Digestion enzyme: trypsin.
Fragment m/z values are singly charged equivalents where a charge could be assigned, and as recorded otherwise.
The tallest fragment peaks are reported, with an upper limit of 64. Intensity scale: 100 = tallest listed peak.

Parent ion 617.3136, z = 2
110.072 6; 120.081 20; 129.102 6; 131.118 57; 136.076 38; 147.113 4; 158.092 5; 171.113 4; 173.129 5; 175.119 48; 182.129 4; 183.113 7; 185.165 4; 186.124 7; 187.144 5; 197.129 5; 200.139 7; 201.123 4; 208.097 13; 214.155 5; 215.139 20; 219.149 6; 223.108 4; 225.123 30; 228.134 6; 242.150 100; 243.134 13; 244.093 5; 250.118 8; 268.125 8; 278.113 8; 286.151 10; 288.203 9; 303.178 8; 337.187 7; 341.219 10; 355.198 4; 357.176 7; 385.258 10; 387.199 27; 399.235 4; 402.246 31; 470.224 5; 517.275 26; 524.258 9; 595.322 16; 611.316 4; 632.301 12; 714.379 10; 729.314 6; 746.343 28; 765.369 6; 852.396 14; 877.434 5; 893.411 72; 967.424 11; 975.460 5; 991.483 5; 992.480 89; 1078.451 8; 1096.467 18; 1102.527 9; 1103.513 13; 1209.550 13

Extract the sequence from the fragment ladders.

Given a precursor m/z of 617.3136 and a charge of 2+, the neutral mass equals 1232.613 Da.

y ions: C-terminus first, starting mass water plus a proton (19.018):
y1 175.119: +156.101 = R
y2 303.178: +128.059 = Q
y3 402.246: +99.068 = V
y4 517.275: +115.029 = D
y5 632.301: +115.026 = D
y6 746.343: +114.042 = N
y7 893.411: +147.068 = F
y8 992.480: +99.069 = V
What remains between the final y ion and the whole peptide (MH+)? 241.14 = tentatively L/I + Q, order unknown

b ladder, starting at 1.007 for a proton, read from the N-terminus:
b2 242.150: +241.143 = tentatively L/I + Q, order unknown
b3 341.219: +99.069 = V

Sequence with mass gaps: <gap 241.143>VFNDDVQR.

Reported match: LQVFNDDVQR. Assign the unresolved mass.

LQ accounts for the 241.143 gap (calc. 241.143).
The whole peptide comes to 1232.615 Da, against 1232.613 measured.

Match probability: 99%
Ion assignments: 175.119 [y1], 303.178 [y2], 402.246 [y3], 517.275 [y4], 632.301 [y5], 746.343 [y6], 893.411 [y7], 992.480 [y8], 242.150 [b2], 341.219 [b3], 158.092 [y1-17], 286.151 [y2-17], 729.314 [y6-17], 975.460 [y8-17], 1102.527 [y9-18], 1103.513 [y9-17], 225.123 [b2-17], 214.155 [a2], 200.139 [int QV-28], 228.134 [int QV], 120.081 [immonium F]